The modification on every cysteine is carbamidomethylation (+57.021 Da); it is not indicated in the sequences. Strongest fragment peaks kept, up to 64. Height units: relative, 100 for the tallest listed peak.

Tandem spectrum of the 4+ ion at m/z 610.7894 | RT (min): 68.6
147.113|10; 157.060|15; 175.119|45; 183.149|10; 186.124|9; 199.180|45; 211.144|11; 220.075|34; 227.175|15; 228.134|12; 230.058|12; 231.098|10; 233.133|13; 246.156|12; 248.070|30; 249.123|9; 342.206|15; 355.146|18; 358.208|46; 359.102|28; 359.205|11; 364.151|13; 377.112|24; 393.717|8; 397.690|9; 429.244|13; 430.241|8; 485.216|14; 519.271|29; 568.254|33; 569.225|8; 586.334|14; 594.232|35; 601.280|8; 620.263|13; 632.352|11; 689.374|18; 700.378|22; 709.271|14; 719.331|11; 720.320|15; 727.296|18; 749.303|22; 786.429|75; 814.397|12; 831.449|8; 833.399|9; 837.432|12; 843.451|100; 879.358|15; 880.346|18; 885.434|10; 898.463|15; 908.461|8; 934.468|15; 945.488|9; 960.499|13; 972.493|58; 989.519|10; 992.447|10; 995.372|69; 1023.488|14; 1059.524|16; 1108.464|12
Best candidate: RCHDGTIEFTSIDAHNGVAPSR (99%)
Modifications: only the fixed ones
Formula: C101H158N34O35S
Theoretical neutral mass: 2439.1350 Da
Precursor mass error: -2.6 ppm
Explained intensity: 16%
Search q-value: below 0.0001
Protein: Serine/threonine-protein kinase VRK1 (VRK1, Q99986)
Protein positions: 219-240
Species: Homo sapiens
Neutral mass: 2439.128 Da
Peak identities:
147.113|10 [unknown]; 157.060|15 [unknown]; 175.119|45 [y_1]; 183.149|10 [unknown]; 186.124|9 [unknown]; 199.180|45 [unknown]; 211.144|11 [unknown]; 220.075|34 [unknown]; 227.175|15 [unknown]; 228.134|12 [unknown]; 230.058|12 [unknown]; 231.098|10 [unknown]; 233.133|13 [unknown]; 246.156|12 [unknown]; 248.070|30 [unknown]; 249.123|9 [unknown]; 342.206|15 [unknown]; 355.146|18 [b_6-H2O^2]; 358.208|46 [unknown]; 359.102|28 [unknown]; 359.205|11 [y_3]; 364.151|13 [b_6^2]; 377.112|24 [unknown]; 393.717|8 [unknown]; 397.690|9 [unknown]; 429.244|13 [unknown]; 430.241|8 [y_4]; 485.216|14 [b_8^2]; 519.271|29 [unknown]; 568.254|33 [unknown]; 569.225|8 [b_4]; 586.334|14 [y_6]; 594.232|35 [unknown]; 601.280|8 [unknown]; 620.263|13 [unknown]; 632.352|11 [unknown]; 689.374|18 [unknown]; 700.378|22 [y_7]; 709.271|14 [unknown]; 719.331|11 [unknown]; 720.320|15 [unknown]; 727.296|18 [b_6]; 749.303|22 [unknown]; 786.429|75 [unknown]; 814.397|12 [unknown]; 831.449|8 [unknown]; 833.399|9 [unknown]; 837.432|12 [y_8]; 843.451|100 [unknown]; 879.358|15 [unknown]; 880.346|18 [unknown]; 885.434|10 [unknown]; 898.463|15 [unknown]; 908.461|8 [y_9]; 934.468|15 [unknown]; 945.488|9 [unknown]; 960.499|13 [unknown]; 972.493|58 [unknown]; 989.519|10 [unknown]; 992.447|10 [unknown]; 995.372|69 [unknown]; 1023.488|14 [y_10]; 1059.524|16 [unknown]; 1108.464|12 [unknown]

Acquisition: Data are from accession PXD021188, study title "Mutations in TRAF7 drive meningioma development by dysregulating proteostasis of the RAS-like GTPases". The sample comes from Homo sapiens. Tryptic digests of meningeal cells; about 3 µg peptides on an Ultimate 3000 RSLCnano with in-house C18 column and 140 min gradient, coupled to a Q Exactive HF; data-dependent top-16 acquisition, positive mode, HCD. Conditions of this sample: material: primary meningeal cells; extract: tryptic digest, total proteome. For digestion, trypsin was used. Measured on Q Exactive HF.